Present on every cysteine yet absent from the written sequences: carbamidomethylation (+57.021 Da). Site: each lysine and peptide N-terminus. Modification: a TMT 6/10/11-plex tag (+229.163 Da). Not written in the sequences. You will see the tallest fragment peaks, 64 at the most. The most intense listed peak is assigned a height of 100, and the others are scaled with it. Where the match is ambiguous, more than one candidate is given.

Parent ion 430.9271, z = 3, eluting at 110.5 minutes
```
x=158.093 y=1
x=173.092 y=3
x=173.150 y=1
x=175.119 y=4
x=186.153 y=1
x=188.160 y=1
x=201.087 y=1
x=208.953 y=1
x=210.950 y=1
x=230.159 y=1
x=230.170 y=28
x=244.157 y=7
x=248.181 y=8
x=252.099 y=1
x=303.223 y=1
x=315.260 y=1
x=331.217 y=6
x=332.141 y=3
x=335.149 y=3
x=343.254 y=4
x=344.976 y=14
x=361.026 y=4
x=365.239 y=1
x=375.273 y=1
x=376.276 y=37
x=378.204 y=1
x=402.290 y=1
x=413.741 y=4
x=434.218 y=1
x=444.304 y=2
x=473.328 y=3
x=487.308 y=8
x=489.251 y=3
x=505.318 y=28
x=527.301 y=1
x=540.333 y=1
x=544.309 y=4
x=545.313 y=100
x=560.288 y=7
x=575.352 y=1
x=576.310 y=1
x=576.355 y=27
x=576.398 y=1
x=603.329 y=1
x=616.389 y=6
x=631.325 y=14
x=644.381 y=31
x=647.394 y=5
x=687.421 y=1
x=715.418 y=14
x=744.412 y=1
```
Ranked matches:
#1 TVDVAAEK: 99%
PTMs: only the fixed ones
Molecular formula: C51[13C]8H101N11[15N]2O18
Monoisotopic mass: 1289.7597 Da
Precursor mass error: -0.1 ppm
Intensity explained: 76%
Backbone bonds with an ion: 6 of 7
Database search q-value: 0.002
Species: Homo sapiens
Observed mass: 1289.759 Da
Ion assignments:
376.276: y1
505.318: y2
576.355: y3
647.394: y4
331.217: b1
545.313: b3
644.381: b4
715.418: b5
487.308: y2-H2O
244.157: y2-H2O 2+
527.301: b3-H2O
303.223: a1
402.290: a2
616.389: a4
687.421: a5
173.092: internal AE-CO
201.087: internal AE
230.170: tag ion

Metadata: The analysed material came from Homo sapiens. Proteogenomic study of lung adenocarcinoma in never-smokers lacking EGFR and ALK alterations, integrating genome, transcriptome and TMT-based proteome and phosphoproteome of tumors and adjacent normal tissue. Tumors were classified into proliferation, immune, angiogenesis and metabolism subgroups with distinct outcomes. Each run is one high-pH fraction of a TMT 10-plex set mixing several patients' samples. Experimental condition: material: lung tissue; clinical group: never-smoker lung adenocarcinoma without EGFR or ALK alteration; extract: tryptic peptides, high-pH reversed-phase fraction, global proteome; fraction: 9. Protease used: trypsin. The peptide ions were fragmented by HCD; the mass spectrometer was Q Exactive.